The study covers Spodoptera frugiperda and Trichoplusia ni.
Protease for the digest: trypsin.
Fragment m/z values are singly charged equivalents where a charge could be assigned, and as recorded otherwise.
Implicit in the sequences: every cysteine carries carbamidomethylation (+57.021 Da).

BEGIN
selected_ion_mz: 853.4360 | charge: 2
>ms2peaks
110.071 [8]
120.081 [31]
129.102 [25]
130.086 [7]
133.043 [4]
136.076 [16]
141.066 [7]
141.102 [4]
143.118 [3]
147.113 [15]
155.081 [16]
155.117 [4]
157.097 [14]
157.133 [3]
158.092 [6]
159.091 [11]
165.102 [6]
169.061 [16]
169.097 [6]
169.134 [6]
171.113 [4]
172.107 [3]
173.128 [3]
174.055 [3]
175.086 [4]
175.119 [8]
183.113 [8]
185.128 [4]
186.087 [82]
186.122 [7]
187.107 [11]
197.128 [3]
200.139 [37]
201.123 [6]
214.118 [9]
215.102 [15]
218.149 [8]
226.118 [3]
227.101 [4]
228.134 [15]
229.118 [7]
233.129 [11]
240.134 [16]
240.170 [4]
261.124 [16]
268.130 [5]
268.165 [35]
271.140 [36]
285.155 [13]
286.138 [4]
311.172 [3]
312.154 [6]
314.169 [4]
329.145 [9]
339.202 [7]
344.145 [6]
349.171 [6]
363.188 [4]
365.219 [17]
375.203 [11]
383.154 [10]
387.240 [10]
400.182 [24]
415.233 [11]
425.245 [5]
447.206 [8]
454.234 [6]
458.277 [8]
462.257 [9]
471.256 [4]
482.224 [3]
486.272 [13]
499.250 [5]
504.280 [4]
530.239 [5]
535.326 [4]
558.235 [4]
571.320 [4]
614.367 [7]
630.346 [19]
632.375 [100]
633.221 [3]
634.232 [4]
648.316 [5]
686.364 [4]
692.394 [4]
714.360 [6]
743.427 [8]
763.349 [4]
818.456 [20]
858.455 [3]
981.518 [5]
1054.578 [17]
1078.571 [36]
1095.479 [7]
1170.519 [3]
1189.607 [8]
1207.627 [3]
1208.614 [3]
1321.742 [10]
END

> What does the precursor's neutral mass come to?
First m/z − 1.00728, then × 2: 1704.857 Da.

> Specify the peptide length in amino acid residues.
Residues: 15.

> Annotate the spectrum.
y1 147.113, y2 218.149, y3 365.219, y5 535.326, y6 632.375, y7 818.456, y8 981.518, y9 1078.571, b2 186.087, b3 285.155, b4 400.182, b5 499.250, y1-H2O 129.102, y1-NH3 130.086, y2-H2O 200.139, y2-NH3 201.123, y10-H2O 1189.607, b2-NH3 169.061, b3-NH3 268.130, b4-NH3 383.154, b5-NH3 482.224, a2 158.092, a5 471.256, internal-GL-CO 143.118, internal-PG 155.081, internal-GL 171.113, internal-NV-CO 186.122, internal-VD-CO 187.107, internal-NV 214.118, internal-VD 215.102, internal-EP 227.101, internal-VE 229.118, internal-PY-CO 233.129, internal-PY 261.124, internal-PGL 268.165, internal-VDV 314.169, internal-NVD 329.145, internal-DVE 344.145, internal-PGLF 415.233, internal-PGLFA 486.272, internal-PYWPGL 714.360, imm(F) 120.081, imm(Y) 136.076, imm(W) 159.091

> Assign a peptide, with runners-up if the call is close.
ANVDVEPYWPGLFAK
How sure: secure, 99%

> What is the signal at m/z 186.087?
m/z 186.087, ion b2, the first 2 residues (AN), charge 1+.

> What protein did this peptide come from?
Large ribosomal subunit protein P1 (LOC118262991, Q8WQJ1, Spodoptera frugiperda), residues 35 to 49 (shared; other genes: 1).